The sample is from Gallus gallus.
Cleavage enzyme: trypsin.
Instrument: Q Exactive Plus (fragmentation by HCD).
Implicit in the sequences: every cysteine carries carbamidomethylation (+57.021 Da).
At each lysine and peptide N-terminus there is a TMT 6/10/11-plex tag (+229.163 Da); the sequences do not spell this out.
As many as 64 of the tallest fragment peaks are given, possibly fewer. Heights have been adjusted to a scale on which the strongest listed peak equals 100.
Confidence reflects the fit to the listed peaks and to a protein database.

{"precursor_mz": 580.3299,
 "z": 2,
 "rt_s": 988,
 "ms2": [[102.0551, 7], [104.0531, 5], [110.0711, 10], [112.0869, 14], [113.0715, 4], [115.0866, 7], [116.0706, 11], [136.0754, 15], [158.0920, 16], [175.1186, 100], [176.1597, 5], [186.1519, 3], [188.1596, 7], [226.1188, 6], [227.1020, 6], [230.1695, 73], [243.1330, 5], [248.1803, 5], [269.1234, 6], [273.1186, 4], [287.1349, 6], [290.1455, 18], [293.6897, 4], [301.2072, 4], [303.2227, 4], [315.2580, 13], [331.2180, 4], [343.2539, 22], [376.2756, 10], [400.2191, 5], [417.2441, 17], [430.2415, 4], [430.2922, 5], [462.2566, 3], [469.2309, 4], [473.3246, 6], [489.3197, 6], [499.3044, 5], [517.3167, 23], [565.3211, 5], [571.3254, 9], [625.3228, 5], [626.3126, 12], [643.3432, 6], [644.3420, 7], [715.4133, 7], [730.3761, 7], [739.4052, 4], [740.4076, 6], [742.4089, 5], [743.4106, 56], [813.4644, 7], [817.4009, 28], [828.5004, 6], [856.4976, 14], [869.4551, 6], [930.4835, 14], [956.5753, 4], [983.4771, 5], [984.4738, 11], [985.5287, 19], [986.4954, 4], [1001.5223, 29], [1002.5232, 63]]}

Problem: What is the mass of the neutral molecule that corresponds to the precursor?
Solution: It comes to 1158.645 Da, via (m/z − 1.00728) × 2.

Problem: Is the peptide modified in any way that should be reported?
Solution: Modifications to report: none.

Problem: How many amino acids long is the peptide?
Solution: 8 residues long.

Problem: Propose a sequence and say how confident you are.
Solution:
  LSSPELER, 99%

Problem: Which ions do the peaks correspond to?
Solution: 175.1186 is y(1); 417.2441 is y(3); 643.3432 is y(5); 730.3761 is y(6); 817.4009 is y(7); 343.2539 is b(1); 430.2922 is b(2); 517.3167 is b(3); 743.4106 is b(5); 856.4976 is b(6); 985.5287 is b(7); 158.0920 is y(1)-NH3; 287.1349 is y(2)-NH3; 400.2191 is y(3)-NH3; 625.3228 is y(5)-H2O; 626.3126 is y(5)-NH3; 499.3044 is b(3)-H2O; 315.2580 is a(1); 489.3197 is a(3); 715.4133 is a(5); 828.5004 is a(6); 571.3254 is prec-H2O^2; 227.1020 is internal PE; 243.1330 is internal EL; 469.2309 is internal PELE; 102.0551 is immonium E; 112.0869 is immonium R-NH3; 230.1695 is cleaved tag

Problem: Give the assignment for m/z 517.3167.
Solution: It is b(3) at m/z 517.3167: the first 3 residues (LSS), charge 1+.

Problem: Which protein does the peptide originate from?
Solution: Transcription factor JunD (JUND, P27921), residues 86 to 93.

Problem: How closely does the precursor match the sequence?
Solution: From the calculated m/z, 580.3296, an error of +0.4 ppm follows.

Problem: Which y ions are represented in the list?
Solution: y1, y3, y5, y6 and y7.